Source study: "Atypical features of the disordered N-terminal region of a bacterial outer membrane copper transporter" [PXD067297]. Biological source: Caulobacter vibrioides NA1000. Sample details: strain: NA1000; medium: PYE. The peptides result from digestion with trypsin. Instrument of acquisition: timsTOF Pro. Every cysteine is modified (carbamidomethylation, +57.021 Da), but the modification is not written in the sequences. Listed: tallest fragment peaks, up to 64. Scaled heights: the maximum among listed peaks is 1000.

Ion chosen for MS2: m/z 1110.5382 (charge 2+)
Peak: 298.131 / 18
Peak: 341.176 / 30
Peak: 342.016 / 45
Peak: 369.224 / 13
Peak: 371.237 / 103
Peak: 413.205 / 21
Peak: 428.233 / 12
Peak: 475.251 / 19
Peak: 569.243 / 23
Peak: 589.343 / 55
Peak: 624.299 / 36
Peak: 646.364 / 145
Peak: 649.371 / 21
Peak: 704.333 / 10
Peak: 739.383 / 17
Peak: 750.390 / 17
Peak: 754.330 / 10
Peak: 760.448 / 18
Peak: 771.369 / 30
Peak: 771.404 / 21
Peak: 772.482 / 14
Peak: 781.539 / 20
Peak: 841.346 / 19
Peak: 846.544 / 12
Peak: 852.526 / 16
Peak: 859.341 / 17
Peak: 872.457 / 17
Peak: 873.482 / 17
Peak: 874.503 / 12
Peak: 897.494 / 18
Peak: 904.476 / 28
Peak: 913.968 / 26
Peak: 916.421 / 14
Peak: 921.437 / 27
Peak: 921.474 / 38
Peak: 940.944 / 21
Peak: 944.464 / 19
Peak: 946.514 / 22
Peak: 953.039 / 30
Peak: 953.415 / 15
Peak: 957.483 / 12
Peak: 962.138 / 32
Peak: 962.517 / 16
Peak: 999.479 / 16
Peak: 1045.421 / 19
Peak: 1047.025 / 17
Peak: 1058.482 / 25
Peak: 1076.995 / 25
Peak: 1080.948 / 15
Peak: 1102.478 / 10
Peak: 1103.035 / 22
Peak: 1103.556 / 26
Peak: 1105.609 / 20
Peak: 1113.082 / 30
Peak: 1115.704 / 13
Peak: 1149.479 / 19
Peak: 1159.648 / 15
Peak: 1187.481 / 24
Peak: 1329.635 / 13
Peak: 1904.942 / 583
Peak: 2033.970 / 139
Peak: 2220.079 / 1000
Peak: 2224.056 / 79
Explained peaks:
371.24  y3 +PVR
589.34  y5 +FA
646.36  y6 +G
873.48  y8 +NI
1904.94  y18
2033.97  y19 +E
413.21  b4
624.30  b6 +PN
771.37  b7 +F
1149.48  b11
944.46  y18-NH3++
754.33  b7-NH3
1045.42  b10-NH3
2220.08  prec
Leading candidate: SVEPPNFGSM(ox)SPTNIGFAPVR - firm
Formula: C98H150N26O31S; Error: -2.8 ppm; Explained intensity: 68%; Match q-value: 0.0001; From protein: TonB dependent receptor (CCNA_03615, A0A0H3CDK2); Organism: Caulobacter vibrioides; Measured neutral mass: 2219.062 Da; Residues the ladder does not order: S1-V2, P5-N6, G8-S11, P12-T13, N14-I15, F17-A18, P19-R21